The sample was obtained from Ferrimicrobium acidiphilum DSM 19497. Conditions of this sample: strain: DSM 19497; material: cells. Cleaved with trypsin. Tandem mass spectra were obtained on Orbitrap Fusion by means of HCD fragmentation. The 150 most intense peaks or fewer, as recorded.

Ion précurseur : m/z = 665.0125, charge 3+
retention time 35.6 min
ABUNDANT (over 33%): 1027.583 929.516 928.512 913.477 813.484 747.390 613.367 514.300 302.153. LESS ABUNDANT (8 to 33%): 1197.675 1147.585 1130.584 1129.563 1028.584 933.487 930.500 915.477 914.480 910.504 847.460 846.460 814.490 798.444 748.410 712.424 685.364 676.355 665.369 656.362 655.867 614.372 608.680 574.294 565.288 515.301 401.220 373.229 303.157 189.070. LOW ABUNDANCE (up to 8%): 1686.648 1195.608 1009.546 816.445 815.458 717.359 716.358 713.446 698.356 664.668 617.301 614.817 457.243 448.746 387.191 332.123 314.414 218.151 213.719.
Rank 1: RGLEATGLDFSVASLEQ(deam)AK (confidence 0.85)
PTMs: deamidation on Q17
Molecular formula: C86H141N23O31
Theoretical neutral mass: 1992.0164 Da
Intensity explained: 30%
Cleavages seen: 8 of 18
Source protein: Ubiquinone biosynthesis O-methyltransferase (ubiG2, A0A0D8FUY8)
Position in protein: 72-90
Species: Ferrimicrobium acidiphilum
Neutral mass: 1992.016 Da
Order not shown by the fragments: R1-G7, S14-Q17, A18-K19
Annotation: 218.151: y2; 387.191: TGLD internal; 457.243: b9^2; 565.288: b11-H2O^2; 574.294: b11^2; 614.817: b12-H2O^2; 676.355: y6; 685.364: b7; 747.390: y7; 798.444: b8; 846.460: y8; 847.460: y8 13C; 913.477: b9; 914.480: b9 13C; 915.477: b9 13C2; 933.487: y9; 1129.563: b11-H2O; 1147.585: b11